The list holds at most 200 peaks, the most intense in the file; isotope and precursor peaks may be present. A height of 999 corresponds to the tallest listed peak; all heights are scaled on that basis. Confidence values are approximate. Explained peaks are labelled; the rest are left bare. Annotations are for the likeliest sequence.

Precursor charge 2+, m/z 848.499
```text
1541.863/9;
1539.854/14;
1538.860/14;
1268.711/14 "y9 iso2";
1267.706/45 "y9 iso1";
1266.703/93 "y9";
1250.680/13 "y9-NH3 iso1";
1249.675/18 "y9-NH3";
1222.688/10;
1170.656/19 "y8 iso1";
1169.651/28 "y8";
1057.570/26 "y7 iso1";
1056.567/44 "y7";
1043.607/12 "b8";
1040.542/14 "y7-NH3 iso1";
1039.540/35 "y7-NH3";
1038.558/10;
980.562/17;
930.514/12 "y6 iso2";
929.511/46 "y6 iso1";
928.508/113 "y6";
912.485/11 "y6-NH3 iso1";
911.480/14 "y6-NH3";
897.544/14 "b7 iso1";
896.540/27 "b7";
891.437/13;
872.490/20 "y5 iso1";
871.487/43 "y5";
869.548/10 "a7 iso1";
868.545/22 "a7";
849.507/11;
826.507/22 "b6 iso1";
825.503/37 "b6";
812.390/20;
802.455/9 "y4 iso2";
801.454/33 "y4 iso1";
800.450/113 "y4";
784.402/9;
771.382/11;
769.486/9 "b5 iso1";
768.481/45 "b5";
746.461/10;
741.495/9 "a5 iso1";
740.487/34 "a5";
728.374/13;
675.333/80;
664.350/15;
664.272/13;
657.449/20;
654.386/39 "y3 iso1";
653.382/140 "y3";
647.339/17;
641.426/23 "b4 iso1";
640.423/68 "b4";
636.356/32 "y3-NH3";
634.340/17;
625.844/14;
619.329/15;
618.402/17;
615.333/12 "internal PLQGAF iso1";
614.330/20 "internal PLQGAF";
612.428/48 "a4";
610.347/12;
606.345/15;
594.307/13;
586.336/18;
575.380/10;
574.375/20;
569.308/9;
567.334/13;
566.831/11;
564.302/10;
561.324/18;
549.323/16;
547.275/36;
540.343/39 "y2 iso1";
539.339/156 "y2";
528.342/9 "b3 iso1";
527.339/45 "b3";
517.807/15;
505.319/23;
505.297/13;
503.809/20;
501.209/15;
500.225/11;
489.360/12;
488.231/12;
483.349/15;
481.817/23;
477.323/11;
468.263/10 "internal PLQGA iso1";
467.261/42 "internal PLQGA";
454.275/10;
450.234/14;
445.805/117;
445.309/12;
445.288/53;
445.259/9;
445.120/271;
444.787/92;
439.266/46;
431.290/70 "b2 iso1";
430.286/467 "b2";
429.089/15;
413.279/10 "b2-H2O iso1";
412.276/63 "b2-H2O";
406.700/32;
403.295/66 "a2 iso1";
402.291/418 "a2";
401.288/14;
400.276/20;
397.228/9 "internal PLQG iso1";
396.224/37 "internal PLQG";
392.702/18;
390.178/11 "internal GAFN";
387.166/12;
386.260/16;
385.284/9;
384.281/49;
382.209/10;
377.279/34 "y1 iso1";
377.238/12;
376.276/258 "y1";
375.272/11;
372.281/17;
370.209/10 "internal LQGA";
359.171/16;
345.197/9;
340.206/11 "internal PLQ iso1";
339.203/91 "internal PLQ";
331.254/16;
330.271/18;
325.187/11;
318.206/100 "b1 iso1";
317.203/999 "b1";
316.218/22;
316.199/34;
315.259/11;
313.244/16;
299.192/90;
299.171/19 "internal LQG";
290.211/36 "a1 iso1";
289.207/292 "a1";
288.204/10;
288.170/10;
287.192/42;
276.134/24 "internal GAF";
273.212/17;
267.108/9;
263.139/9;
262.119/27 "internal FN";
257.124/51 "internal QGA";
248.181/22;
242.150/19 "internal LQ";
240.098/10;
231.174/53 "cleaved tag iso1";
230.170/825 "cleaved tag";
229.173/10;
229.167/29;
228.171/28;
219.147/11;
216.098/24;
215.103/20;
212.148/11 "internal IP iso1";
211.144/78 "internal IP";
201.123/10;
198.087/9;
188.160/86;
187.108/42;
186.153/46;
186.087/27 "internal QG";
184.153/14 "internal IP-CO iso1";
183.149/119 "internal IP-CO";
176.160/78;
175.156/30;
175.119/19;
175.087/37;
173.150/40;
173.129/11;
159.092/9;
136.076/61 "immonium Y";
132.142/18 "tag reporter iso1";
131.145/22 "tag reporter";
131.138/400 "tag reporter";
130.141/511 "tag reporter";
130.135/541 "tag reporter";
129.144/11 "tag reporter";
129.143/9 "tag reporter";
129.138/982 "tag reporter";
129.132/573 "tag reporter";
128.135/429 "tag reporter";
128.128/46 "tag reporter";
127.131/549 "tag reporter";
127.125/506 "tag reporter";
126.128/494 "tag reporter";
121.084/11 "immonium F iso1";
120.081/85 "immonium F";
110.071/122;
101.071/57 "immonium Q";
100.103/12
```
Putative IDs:
1. (+229.16)-SIPLQGAFNYK(+229.16) (prob. 0.99)
Formula: C74[13C]8H128N16[15N]2O20
Intensity explained: 81%
Cleavages seen: 10 of 10
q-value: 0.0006
Source protein: Prolactin-inducible protein (PIP, P12273)
Location: 75-85
Neutral mass: 1694.983 Da
Order not shown by the fragments: none

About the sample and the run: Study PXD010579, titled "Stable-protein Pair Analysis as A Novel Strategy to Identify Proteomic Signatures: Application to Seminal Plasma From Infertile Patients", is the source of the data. Sample species: Homo sapiens. Experimental condition: material: seminal plasma. Digest: trypsin. Tandem mass spectra were obtained on LTQ Orbitrap Velos by means of HCD fragmentation.